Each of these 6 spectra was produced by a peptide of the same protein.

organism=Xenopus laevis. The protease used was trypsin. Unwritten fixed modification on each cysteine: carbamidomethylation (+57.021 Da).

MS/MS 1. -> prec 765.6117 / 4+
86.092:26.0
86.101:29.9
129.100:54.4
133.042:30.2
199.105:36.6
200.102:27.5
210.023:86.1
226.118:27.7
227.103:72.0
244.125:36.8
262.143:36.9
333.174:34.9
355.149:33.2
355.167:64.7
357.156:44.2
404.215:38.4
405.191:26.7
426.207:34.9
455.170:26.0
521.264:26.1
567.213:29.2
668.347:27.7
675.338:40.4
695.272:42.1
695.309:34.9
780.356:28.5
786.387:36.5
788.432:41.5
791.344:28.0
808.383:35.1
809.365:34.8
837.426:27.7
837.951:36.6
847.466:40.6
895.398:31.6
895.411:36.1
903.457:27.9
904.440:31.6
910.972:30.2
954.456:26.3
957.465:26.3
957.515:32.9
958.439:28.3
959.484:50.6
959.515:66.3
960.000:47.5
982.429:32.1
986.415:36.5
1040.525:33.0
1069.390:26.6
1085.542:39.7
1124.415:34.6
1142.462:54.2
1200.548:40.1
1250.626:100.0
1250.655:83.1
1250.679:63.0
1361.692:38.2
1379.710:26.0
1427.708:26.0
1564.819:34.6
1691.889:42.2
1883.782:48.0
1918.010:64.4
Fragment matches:
262.143 y2 +DK
333.174 y3 +A
404.215 y4 +A
675.338 y7 +AAE
788.432 y8 +L
903.457 y9 +D
1040.525 y10 +H
1250.626 y12 +PL
1379.710 y13 +E
1691.889 y16 +QAL
910.972 y17²⁺ +E
1918.010 y18 +P
959.484 y18²⁺
567.213 b4
695.272 b5 +Q
808.383 b6 +L
895.398 b7 +S
982.429 b8 +S
1142.462 b9 +C
129.100 y1-H2O
244.125 y2-H2O
1361.692 y13-H2O
837.426 y16-H2O²⁺
837.951 y16-NH3²⁺
791.344 b6-NH3
1124.415 b9-H2O
954.456 a8
355.167 int PEQ
426.207 int PEQA
133.042 immonium C(cam)
960.000 y18²⁺ iso1
Candidate peptides: {"KYCDQLSSCPEQALEPLHDLAAEAADK": 0.99}

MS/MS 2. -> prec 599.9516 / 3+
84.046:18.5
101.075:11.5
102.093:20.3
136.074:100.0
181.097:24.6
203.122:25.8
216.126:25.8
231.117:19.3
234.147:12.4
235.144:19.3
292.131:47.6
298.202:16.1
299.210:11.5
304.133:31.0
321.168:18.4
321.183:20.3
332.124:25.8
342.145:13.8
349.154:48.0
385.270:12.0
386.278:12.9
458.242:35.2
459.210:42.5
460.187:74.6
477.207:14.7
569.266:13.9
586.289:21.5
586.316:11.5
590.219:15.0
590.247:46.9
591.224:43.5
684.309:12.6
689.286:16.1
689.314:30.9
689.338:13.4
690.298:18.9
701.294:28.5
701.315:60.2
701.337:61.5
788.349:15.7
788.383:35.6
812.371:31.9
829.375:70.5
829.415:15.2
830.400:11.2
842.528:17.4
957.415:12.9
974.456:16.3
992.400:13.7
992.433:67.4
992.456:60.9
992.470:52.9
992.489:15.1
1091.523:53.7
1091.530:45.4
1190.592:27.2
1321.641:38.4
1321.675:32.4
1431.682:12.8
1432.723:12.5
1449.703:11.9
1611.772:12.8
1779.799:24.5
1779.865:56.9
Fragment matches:
234.147 y2 +SK
321.183 y3 +S
458.242 y4 +H
586.289 y5 +Q
701.315 y6 +D
829.375 y7 +Q
992.433 y8 +Y
1091.523 y9 +V
1190.592 y10 +V
1321.641 y11 +M
1449.703 y12 +Q
349.154 b3 +QGY
477.207 b4 +Q
216.126 y2-H2O
569.266 y5-NH3
684.309 y6-NH3
812.371 y7-NH3
974.456 y8-H2O
1431.682 y12-H2O
1432.723 y12-NH3
332.124 b3-NH3
459.210 b4-H2O
460.187 b4-NH3
590.247 b5-H2O
591.224 b5-NH3
689.314 b6-H2O
690.298 b6-NH3
788.383 b7-H2O
101.075 a1
321.168 a3
203.122 int MV-CO
231.117 int MV
292.131 int YQ
84.046 immonium Q-NH3
136.074 immonium Y
Candidate peptides: {"QGYQMVVYQDQHSSK": 0.99}

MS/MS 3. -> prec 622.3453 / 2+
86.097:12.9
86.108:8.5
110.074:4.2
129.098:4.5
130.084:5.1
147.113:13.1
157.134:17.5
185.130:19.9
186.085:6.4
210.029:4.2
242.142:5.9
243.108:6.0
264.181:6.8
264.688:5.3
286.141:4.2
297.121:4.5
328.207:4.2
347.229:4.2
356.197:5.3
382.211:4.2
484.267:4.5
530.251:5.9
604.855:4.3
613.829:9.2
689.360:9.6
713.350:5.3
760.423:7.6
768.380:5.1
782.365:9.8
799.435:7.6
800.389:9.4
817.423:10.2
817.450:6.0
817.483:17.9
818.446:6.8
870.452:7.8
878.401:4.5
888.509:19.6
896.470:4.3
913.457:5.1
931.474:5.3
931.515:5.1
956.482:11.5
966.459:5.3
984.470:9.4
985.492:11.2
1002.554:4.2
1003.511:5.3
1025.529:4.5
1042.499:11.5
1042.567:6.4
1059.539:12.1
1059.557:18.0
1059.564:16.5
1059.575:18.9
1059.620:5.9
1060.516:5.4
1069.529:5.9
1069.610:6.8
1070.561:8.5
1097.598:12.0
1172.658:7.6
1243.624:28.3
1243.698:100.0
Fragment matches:
147.113 y1 +K
347.229 y3 +SI
760.423 y6 +QRE
817.450 y7 +G
888.509 y8 +A
1002.554 y9 +N
1059.557 y10 +G
1172.658 y11 +L
185.130 b2 +AL
242.142 b3 +G
356.197 b4 +N
484.267 b6 +AG
984.470 b10
1097.598 b11 +I
130.084 y1-NH3
799.435 y7-H2O
870.452 y8-H2O
985.492 y9-NH3
1042.499 y10-NH3
966.459 b10-H2O
157.134 a2
613.829 precursor-NH3²⁺
1243.698 precursor
243.108 int GNA
86.097 immonium L/I
Candidate peptides: {"ALGNAGQRESIK": 0.99}

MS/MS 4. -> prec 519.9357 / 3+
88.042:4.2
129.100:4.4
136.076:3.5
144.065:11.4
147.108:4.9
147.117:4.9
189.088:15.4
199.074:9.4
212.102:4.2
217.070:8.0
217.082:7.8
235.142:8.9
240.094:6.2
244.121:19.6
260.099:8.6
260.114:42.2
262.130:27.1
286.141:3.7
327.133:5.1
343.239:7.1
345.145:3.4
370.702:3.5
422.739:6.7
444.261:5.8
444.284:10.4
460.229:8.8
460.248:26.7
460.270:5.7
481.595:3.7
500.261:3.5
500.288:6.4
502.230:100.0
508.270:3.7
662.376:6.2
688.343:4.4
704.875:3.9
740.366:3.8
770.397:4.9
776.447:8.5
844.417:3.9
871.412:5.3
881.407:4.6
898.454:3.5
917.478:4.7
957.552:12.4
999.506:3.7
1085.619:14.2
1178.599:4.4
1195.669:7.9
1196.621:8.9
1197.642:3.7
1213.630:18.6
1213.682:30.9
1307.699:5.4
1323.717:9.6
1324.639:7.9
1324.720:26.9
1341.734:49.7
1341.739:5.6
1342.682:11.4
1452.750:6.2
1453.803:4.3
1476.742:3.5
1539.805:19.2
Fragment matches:
147.117 y1 +K
343.239 y3 +PV
444.284 y4 +T
688.343 y6 +ED
422.739 y7²⁺ +R
957.552 y8 +I
1085.619 y9 +Q
1213.630 y10 +Q
1341.734 y11 +Q
481.595 y12³⁺ +T
217.082 b2 +DT
345.145 b3 +Q
999.506 b8
500.261 b8²⁺
1195.669 y10-H2O
1196.621 y10-NH3
1323.717 y11-H2O
1324.720 y11-NH3
662.376 y11-H2O²⁺
199.074 b2-H2O
327.133 b3-H2O
88.042 a1
189.088 a2
502.230 int REDT
1197.642 y10-NH3 iso1
Candidate peptides: {"DTQQQIREDTPVK": 0.99}

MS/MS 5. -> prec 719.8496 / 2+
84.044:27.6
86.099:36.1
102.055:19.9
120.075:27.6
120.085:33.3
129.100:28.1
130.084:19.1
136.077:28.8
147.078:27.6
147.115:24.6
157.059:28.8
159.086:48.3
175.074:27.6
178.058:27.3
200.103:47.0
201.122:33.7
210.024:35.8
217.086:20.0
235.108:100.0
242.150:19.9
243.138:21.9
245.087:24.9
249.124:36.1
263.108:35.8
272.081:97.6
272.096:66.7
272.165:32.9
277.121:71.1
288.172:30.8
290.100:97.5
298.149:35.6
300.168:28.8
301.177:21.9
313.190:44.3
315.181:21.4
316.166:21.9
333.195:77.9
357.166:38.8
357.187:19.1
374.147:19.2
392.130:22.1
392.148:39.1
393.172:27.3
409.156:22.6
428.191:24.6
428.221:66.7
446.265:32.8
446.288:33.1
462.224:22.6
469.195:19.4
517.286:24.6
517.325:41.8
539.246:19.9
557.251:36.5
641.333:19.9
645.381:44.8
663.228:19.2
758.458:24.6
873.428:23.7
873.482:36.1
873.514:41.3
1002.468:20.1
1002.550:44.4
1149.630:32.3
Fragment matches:
147.115 y1 +K
333.195 y2 +W
446.265 y3 +L
517.325 y4 +A
645.381 y5 +Q
758.458 y6 +L
873.482 y7 +D
1002.550 y8 +E
1149.630 y9 +F
175.074 b2 +SS
290.100 b3 +D
129.100 y1-H2O
130.084 y1-NH3
315.181 y2-H2O
316.166 y2-NH3
157.059 b2-H2O
272.081 b3-H2O
663.228 b6-H2O
147.078 a2
313.190 int LQA
357.187 int DLQ
392.148 int DFE
428.221 int DLQA
84.044 immonium E-H2O
86.099 immonium L/I
102.055 immonium E
120.085 immonium F
Candidate peptides: {"SSDFEDLQALWK": 0.99}

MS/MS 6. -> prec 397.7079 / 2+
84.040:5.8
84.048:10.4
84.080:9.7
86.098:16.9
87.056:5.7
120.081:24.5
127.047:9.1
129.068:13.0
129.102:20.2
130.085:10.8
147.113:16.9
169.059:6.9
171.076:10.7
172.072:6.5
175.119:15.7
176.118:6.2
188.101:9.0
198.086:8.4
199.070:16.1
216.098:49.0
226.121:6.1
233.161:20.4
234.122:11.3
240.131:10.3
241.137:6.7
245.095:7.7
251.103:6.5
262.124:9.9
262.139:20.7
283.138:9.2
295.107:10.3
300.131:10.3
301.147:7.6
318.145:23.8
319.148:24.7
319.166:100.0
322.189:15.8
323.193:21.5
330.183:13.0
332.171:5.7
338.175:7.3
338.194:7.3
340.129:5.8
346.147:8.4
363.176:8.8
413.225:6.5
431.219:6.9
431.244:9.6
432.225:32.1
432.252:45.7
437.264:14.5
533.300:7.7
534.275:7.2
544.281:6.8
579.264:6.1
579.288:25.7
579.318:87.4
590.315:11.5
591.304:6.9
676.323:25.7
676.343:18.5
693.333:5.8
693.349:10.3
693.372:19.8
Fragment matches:
147.113 y1 +K
262.139 y2 +D
319.166 y3 +G
432.252 y4 +L
579.318 y5 +F
693.349 y6 +N
216.098 b2 +TN
363.176 b3 +F
129.102 y1-H2O
130.085 y1-NH3
301.147 y3-H2O
676.323 y6-NH3
338.175 y6-H2O²⁺
198.086 b2-H2O
199.070 b2-NH3
346.147 b3-NH3
188.101 a2
234.122 int NF-CO
262.124 int NF
432.225 int NFLG
84.080 immonium K-NH3
86.098 immonium L/I
87.056 immonium N
120.081 immonium F
Candidate peptides: {"TNFLGDK": 0.99}

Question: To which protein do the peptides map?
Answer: Vitellogenin-A1 (LOC108714181, A0A1L8GLM1).